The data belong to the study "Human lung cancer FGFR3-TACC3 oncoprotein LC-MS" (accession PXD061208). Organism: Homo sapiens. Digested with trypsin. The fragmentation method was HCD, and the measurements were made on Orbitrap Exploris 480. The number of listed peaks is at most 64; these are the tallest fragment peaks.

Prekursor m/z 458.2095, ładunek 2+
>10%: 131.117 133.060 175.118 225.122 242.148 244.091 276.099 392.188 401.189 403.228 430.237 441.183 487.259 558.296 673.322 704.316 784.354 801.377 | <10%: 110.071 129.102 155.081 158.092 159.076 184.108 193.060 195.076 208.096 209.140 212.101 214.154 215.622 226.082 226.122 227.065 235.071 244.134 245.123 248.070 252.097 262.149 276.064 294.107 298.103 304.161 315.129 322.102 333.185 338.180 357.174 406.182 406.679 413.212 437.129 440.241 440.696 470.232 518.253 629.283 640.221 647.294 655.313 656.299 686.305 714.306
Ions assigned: 158.092 [y1-NH3]; 175.118 [y1]; 184.108 [a2]; 195.076 [b2-NH3]; 212.101 [b2]; 252.097 [b3-NH3]; 304.161 [y2]; 401.189 [y7^2]; 403.228 [y3]; 518.253 [y4]; 629.283 [y5-H2O]; 647.294 [y5]; 686.305 [y6-H2O]; 704.316 [y6]
Possible identities:
#1 NPGEDVER (99%)
Elemental formula: C36H58N12O16 | Error: -5.4 ppm | Explained intensity: 18% | Bond coverage: 7 of 7 | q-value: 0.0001 | Source protein: ATP-dependent RNA helicase DDX55 (DDX55, Q8NHQ9) | Protein positions: 122-129 | Protein's organism: Homo sapiens | Observed mass: 914.404 Da
Likely interfering peptide: IQDAGPASR (2+), giving 242.148 [b2]; 262.149 [y2]; 333.185 [y3]; 357.174 [b3]; 430.237 [y4]; 487.259 [y5]; 558.296 [y6]; 673.322 [y7]; 801.377 [y8]